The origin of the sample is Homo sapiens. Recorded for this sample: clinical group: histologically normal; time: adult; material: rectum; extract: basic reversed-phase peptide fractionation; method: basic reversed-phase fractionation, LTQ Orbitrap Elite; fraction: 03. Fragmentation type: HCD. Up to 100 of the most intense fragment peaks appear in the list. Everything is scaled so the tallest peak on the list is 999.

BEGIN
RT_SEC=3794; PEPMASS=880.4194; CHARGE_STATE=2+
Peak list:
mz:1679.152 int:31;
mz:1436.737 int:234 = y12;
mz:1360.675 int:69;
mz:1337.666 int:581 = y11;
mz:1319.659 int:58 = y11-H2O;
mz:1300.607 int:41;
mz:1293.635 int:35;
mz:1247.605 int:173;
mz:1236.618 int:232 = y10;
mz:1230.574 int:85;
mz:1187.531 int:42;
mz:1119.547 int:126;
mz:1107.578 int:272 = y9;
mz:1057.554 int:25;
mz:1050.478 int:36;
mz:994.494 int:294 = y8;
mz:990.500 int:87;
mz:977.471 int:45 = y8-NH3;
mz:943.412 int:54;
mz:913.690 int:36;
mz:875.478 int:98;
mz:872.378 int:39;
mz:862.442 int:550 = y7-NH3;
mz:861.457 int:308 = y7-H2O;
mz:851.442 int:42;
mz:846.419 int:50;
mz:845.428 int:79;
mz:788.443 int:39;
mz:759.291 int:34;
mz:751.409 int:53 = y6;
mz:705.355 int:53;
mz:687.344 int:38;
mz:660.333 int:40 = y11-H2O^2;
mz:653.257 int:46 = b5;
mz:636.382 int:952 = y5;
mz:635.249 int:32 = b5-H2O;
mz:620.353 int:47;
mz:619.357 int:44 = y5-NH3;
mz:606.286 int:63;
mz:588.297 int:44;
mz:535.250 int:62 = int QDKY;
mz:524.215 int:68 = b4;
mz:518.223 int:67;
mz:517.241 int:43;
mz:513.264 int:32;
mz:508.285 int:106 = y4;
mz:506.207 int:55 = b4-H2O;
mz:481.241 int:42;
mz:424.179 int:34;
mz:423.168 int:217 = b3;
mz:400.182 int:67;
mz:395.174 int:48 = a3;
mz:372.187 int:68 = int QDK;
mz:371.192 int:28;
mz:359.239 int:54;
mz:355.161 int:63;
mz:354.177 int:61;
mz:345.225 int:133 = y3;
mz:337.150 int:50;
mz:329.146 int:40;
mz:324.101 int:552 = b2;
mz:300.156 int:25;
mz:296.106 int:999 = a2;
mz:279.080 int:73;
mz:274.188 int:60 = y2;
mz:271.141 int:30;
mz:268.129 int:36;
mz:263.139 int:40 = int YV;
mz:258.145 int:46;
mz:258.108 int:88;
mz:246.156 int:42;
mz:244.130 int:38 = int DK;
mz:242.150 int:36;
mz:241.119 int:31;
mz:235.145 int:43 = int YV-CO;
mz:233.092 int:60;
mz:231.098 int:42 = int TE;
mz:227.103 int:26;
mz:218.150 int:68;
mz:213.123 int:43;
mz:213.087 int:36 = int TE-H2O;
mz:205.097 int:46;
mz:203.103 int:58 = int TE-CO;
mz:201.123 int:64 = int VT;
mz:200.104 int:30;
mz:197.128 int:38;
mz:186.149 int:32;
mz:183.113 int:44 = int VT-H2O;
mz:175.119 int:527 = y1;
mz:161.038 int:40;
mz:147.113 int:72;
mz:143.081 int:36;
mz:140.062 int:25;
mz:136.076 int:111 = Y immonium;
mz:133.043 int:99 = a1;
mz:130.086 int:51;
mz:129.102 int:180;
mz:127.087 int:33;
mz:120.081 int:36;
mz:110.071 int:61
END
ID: C[Carbamidomethyl]YVTEIDQDKYAVR (confidence 99%)
PTMs: carbamidomethylation on C1 | Elemental formula: C76H118N20O26S | Theoretical neutral mass: 1758.8247 Da | Intensity explained: 68% | Bond coverage: 11 of 13 | Organism: Homo sapiens | Observed mass: 1758.824 Da